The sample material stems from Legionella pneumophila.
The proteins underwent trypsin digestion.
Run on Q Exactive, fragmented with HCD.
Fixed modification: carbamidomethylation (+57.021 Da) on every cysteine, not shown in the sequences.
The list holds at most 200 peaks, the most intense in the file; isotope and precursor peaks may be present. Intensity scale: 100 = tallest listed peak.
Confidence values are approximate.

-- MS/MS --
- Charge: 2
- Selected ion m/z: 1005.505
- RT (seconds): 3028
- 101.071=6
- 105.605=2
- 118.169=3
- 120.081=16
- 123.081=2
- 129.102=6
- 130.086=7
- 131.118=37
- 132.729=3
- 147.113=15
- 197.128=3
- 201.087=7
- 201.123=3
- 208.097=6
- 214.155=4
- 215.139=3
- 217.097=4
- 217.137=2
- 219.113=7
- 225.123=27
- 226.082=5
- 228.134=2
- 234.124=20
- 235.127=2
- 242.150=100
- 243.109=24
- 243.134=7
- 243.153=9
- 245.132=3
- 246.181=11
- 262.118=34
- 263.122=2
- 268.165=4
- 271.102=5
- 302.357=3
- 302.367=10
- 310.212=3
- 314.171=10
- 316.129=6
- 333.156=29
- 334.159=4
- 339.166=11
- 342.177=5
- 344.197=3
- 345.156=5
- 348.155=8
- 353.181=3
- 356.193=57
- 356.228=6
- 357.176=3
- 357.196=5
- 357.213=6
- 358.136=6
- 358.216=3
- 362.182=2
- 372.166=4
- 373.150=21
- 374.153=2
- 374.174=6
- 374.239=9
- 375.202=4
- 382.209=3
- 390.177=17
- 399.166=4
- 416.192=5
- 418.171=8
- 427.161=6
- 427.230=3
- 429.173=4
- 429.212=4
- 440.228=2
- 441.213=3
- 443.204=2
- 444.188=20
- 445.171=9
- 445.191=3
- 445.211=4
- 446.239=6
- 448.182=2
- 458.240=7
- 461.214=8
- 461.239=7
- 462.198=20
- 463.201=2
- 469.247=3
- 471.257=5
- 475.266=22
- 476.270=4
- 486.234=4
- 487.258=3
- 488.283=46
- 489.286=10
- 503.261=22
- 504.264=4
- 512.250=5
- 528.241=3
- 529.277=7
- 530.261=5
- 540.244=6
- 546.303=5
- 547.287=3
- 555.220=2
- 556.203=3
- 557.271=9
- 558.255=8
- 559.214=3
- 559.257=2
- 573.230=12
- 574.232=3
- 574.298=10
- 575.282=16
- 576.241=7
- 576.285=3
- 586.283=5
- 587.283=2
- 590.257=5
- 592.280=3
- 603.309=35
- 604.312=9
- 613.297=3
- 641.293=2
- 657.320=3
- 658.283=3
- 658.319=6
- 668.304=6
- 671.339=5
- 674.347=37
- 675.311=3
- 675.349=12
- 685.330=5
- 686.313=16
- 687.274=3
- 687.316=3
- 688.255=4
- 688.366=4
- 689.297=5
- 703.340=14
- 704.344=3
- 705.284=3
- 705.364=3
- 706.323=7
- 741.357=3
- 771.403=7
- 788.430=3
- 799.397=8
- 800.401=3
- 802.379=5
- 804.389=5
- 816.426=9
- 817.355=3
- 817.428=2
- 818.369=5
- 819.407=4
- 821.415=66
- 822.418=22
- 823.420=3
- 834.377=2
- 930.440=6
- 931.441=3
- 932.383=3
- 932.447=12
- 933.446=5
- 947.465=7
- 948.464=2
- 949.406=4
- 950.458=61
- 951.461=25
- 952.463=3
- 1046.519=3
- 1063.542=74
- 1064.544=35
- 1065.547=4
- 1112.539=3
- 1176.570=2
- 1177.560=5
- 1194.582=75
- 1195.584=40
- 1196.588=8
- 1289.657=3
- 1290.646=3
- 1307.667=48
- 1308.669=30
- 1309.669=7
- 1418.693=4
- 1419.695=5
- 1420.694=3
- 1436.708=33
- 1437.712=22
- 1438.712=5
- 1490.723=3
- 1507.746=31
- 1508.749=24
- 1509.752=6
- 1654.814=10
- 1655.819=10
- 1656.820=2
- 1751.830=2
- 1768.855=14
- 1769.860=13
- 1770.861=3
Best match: LQNFAELMLEFADNQVK
Assignment confidence: confident
Molecular formula: C90H140N22O28S; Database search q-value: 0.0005; Measured neutral mass: 2008.995 Da
Fragment assignments:
ion	m/z
b2	242.150
y10	1194.582
y9	1063.542
y7	821.415
y8	950.458
b3	356.193
y11	1307.667
y4	488.283
y10 isotope	1195.584
y6	674.347
y9 isotope	1064.544
y5	603.309
int. NF	262.118
y12	1436.708
y13	1507.746
y11 isotope	1308.669
int. NFA	333.156
b2-17	225.123
y8 isotope	951.461
int. QN	243.109
y13 isotope	1508.749
y7 isotope	822.418
y12 isotope	1437.712
a4	475.266
b4	503.261
int. NFAE	462.198
int. NF-28	234.124
int. QNF	390.177
immonium F	120.081
b6-17	686.313
y1	147.113
y15	1768.855
b6	703.340
y15 isotope	1769.860
a6	675.349
y8-18	932.447
y2	246.181
b3-17	339.166
y14 isotope	1655.819
int. AEL	314.171
b5	574.298
y14	1654.814
y4 isotope	489.286
b7	816.426
b2 isotope	243.153
y5 isotope	604.312
y3	374.239
b5-17	557.271
b7-17	799.397
int. FAE	348.155
y10 2nd isotope	1196.588
int. QNFA	461.214
int. EL	243.134
b8	947.465
y1-17	130.086
y11 2nd isotope	1309.669
int. FAEL	461.239
int. AE	201.087
int. FA	219.113
b8-17	930.440
y13 2nd isotope	1509.752
immonium Q	101.071
y1-18	129.102
int. ELM	374.174
y3-18	356.228
int. DNQ	358.136
y3-17	357.213
y7-17	804.389
b6-18	685.330
b3 isotope	357.196
y10-17	1177.560
y8-18 isotope	933.446
int. NQV	342.177
y12-18 isotope	1419.695
y4-17	471.257
y5-17	586.283
a5	546.303
y12 2nd isotope	1438.712
int. ADNQ	429.173
b4 isotope	504.264
a2	214.155
b4-17	486.234
y12-18	1418.693
y9 2nd isotope	1065.547
int. AELM	445.211
int. NFA isotope	334.159
a4 isotope	476.270
y9-17	1046.519
b8-17 isotope	931.441
int. LM	245.132
y15 2nd isotope	1770.861
b6-17 isotope	687.316
b6 isotope	704.344
y12-18 2nd isotope	1420.694
y7 2nd isotope	823.420
y13-17	1490.723
int. ELML	487.258
b7-17 isotope	800.401
y11-17	1290.646
a7	788.430
y11-18	1289.657
int. EL-28	215.139
int. LML	358.216
y6-17	657.320
y8 2nd isotope	952.463
y10-18	1176.570
int. NFAE isotope	463.201
y5-17 isotope	587.283
y14 2nd isotope	1656.820
int. NF isotope	263.122
y15-17	1751.830
int. QV	228.134
int. FADN	448.182
int. LM-28	217.137
b7 isotope	817.428
b8 isotope	948.464
int. NF-28 isotope	235.127